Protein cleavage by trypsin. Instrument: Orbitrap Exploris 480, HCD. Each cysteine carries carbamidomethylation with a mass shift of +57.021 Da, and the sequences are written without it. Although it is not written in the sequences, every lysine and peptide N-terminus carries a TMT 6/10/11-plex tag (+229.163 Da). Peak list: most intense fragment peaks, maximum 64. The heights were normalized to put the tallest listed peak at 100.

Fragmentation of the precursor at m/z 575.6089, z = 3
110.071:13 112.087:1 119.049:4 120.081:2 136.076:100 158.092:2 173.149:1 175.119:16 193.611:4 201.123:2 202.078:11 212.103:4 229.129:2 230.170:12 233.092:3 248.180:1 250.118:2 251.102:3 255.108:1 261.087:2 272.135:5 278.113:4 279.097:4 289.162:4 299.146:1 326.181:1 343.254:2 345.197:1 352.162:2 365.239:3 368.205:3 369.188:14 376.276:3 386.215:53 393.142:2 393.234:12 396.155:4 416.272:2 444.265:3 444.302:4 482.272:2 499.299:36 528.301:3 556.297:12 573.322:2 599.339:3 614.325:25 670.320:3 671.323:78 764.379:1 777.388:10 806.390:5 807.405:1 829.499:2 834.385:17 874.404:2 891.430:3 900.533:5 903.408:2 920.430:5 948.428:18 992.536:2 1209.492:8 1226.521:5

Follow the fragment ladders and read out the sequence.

Given a precursor m/z of 575.6089 and a charge of 3+, the neutral mass equals 1723.805 Da.

y series from the C-terminal end, starting value H2O + H+ (19.018):
y1 175.119: +156.101 = R
y2 289.162: +114.043 = N
y3 386.215: +97.053 = P
y4 499.299: +113.084 = L/I
y5 614.325: +115.026 = D
y6 777.388: +163.063 = Y
y7 891.430: +114.042 = N
Taking the last y ion from MH+ leaves 833.38 = an open gap

b series | from N-terminus | start H+ (1.007):
b1 393.234: +392.227 = Y with the terminal +229.16
b2 556.297: +163.063 = Y
b3 671.323: +115.026 = D
b4 834.385: +163.062 = Y
b5 948.428: +114.043 = N
b7 1226.521: +278.093 = a gap that fits D + Y, or F + M, or M + M(+15.99) (order open)

The assignment is YYDYNYDIPNR, and calculation gives its mass as 1723.804 Da. The masses do not tell L from I, so that choice is not read from the ladders.

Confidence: 0.99
Annotated peaks:
- 136.076: imm. Y
- 671.323: b3
- 386.215: y3
- 499.299: y4
- 614.325: y5
- 948.428: b5
- 834.385: b4
- 175.119: y1
- 369.188: y3-NH3
- 393.234: b1
- 556.297: b2
- 230.170: intact tag
- 777.388: y6
- 1209.492: b7-NH3
- 272.135: y2-NH3
- 806.390: a4
- 1226.521: b7
- 920.430: a5
- 289.162: y2
- 278.113: int YN
- 193.611: y3^2+
- 212.103: int PN
- 279.097: int YD
- 365.239: a1
- 891.430: y7
- 368.205: y3-H2O
- 251.102: int YD-CO
- 528.301: a2
- 250.118: int YN-CO
- 482.272: y4-NH3
- 874.404: y7-NH3
- 158.092: y1-NH3
- 393.142: int DYN
- 112.087: imm. R-NH3